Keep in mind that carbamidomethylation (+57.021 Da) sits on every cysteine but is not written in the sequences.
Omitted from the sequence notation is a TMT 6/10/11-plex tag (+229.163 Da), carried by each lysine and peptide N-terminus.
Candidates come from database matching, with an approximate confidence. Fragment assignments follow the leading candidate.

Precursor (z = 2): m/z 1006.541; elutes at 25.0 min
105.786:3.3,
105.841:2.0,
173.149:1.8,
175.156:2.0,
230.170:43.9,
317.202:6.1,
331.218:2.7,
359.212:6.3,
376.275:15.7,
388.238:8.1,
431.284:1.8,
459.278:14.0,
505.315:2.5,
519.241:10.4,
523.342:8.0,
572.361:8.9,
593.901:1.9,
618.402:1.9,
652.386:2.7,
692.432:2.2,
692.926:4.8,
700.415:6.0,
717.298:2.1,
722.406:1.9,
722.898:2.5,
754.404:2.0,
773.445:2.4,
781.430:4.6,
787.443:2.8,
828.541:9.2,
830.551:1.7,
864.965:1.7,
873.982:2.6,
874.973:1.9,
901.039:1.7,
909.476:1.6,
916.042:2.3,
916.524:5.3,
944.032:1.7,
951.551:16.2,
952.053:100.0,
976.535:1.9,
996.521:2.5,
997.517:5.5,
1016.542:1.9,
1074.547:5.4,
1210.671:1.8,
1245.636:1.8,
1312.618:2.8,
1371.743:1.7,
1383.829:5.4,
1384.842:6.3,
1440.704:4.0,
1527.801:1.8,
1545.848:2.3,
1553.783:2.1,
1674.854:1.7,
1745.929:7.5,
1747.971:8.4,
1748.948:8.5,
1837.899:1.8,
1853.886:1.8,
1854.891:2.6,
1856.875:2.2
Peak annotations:
376.275,y(1) +K
523.342,y(2) +F
652.386,y(3) +E
781.430,y(4) +E
909.476,y(5) +Q
996.521,y(6) +S
1440.704,y(10)
1553.783,y(11) +L
317.202,b(1) +S
388.238,b(2) +A
459.278,b(3) +A
572.361,b(4) +L
700.415,b(5) +Q
787.443,b(6) +S
1016.542,b(8) +TQ
431.284,a(3)
997.517,precursor-H2O^2+
230.170,whole tag
First choice: SAALQSTQSQEEFK (99%)
Modified residues: only the fixed ones | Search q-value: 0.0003 | Source protein: Axin interactor, dorsalization-associated protein (AIDA, Q96BJ3) | Species: Homo sapiens | Order not shown by the fragments: T7-Q8

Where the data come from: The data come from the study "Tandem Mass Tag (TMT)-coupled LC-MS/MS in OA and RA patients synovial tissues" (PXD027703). The sample analysed here came from Homo sapiens. Sample conditions: run type: fraction series; material: synovial tissue; mixed groups: rheumatoid arthritis pools and osteoarthritis pools; extract: high pH reversed-phase peptide fraction. Proteolysis was carried out with trypsin. The measurements used Q Exactive as the mass spectrometer and HCD for fragmentation.